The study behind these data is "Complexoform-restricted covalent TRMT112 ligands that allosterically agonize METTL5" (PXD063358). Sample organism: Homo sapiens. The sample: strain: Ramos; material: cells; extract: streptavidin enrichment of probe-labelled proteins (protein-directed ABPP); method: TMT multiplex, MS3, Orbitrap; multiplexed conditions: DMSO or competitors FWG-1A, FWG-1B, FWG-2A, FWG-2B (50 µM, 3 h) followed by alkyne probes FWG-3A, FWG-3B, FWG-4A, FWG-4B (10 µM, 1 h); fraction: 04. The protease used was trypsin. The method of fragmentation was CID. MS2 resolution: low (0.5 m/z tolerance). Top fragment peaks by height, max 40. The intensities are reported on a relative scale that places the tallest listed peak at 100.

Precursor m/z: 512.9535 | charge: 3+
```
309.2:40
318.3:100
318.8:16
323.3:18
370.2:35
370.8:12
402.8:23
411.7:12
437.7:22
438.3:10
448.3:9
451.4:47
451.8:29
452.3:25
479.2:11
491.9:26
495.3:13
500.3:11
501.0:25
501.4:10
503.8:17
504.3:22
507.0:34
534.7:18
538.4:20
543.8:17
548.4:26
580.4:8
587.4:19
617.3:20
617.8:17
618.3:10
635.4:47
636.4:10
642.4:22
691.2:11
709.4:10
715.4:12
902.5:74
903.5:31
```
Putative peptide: RPQPYPYPSK[TMTpro] [firm]
Modified residues: a TMTpro tag on K10; Calculated monoisotopic mass: 1535.8421 Da; Intensity explained: 56%; Bond coverage: 7 of 9; Source protein: Thioredoxin-related transmembrane protein 1 (TMX1, Q9H3N1); Position in protein: 213-222; Organism: Homo sapiens
Peak labels:
318.3 → y3 2+
370.2 → b6 2+
448.3 → y5 2+
451.4 → y1
451.8 → b7 2+
479.2 → b4
500.3 → b8 2+
507.0 → precursor-H2O 3+
534.7 → b9-H2O 2+
538.4 → y2
543.8 → b9 2+
635.4 → y3
636.4 → y3 isotope
642.4 → b5 or y8 2+
691.2 → y9 2+
902.5 → b7
903.5 → b7 isotope